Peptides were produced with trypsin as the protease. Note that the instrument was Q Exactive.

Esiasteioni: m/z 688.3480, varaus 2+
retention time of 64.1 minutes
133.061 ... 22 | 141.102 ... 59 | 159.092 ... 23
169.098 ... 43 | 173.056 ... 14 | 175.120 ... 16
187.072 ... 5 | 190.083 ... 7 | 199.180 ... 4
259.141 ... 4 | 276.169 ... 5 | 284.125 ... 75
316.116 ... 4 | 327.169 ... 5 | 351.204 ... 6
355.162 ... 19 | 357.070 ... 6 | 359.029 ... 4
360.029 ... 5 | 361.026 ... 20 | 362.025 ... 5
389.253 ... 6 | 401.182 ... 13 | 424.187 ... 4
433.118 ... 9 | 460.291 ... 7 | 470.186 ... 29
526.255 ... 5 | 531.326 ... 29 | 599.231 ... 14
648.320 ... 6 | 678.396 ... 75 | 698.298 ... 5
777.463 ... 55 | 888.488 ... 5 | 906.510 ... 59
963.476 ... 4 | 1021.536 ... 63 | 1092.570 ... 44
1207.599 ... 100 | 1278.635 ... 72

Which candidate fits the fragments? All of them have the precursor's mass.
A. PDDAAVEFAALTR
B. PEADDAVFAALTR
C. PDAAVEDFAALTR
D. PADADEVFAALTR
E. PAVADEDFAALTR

Option: D; peptide: PADADEVFAALTR. Counting the matched b and y ions gives 10 for A, 10 for B, 12 for C, 18 for D and 10 for E.

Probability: 99%
Labelled peaks: a2 at 141.102 | b2 at 169.098 | y1 at 175.120 | internal AD at 187.072 | y2-NH3 at 259.141 | y2 at 276.169 | b3 at 284.125 | internal ADE at 316.116 | a4 at 327.169 | b4 at 355.162 | y3 at 389.253 | y4 at 460.291 | b5 at 470.186 | y5 at 531.326 | b6 at 599.231 | y6 at 678.396 | b7 at 698.298 | y7 at 777.463 | y8-H2O at 888.488 | y8 at 906.510 | y9 at 1021.536 | y10 at 1092.570 | y11 at 1207.599 | y12 at 1278.635